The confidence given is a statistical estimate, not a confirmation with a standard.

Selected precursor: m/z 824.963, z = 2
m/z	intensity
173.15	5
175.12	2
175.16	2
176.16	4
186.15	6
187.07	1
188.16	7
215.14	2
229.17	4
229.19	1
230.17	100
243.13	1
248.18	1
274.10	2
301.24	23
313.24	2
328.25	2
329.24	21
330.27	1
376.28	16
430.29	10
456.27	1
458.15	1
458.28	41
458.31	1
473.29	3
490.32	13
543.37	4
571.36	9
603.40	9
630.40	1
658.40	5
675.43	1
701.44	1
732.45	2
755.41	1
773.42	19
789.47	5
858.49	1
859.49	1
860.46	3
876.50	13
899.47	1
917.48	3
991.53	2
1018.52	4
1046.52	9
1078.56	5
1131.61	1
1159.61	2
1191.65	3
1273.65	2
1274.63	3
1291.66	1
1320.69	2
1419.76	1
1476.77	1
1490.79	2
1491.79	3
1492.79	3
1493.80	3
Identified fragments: 376.28: y1 +K(tmt), 490.32: y2 +N, 603.40: y3 +L, 732.45: y4 +E, 789.47: y5 +G, 876.50: y6 +S, 991.53: y7 +D, 1078.56: y8 +S, 1191.65: y9 +L, 1320.69: y10 +E, 329.24: b1 +(tmt)-V, 458.28: b2 +E, 571.36: b3 +L, 658.40: b4 +S, 773.42: b5 +D, 860.46: b6 +S, 917.48: b7 +G, 1046.52: b8 +E, 1159.61: b9 +L, 1273.65: b10 +N, 473.29: y2-17, 858.49: y6-18, 755.41: b5-18, 899.47: b7-18, 301.24: a1, 430.29: a2, 543.37: a3, 630.40: a4, 1018.52: a8, 1131.61: a9, 187.07: int GE, 215.14: int EL-28, 243.13: int EL, 274.10: int SGE, 230.17: tag ion, 859.49: y6-18 M+1
Candidate sequences:
1. (tmt)-VELSDSGELNK(tmt) [99%]
Calculated monoisotopic mass: 1647.9085 Da; Intensity explained: 85%; Cleavages seen: 10 of 10; Source protein: Glycine cleavage system H protein (KIW84_073349, A0A9D4ZVG3); Protein's organism: Pisum sativum; Order not fixed by the main ion series: none

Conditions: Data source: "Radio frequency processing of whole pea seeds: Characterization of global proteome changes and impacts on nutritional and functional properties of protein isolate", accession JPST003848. Biological source: Lathyrus oleraceus subsp. oleraceus. Sample details: material: seed protein isolate. Digestion of the proteins employed trypsin. Run on Q Exactive, fragmented with HCD.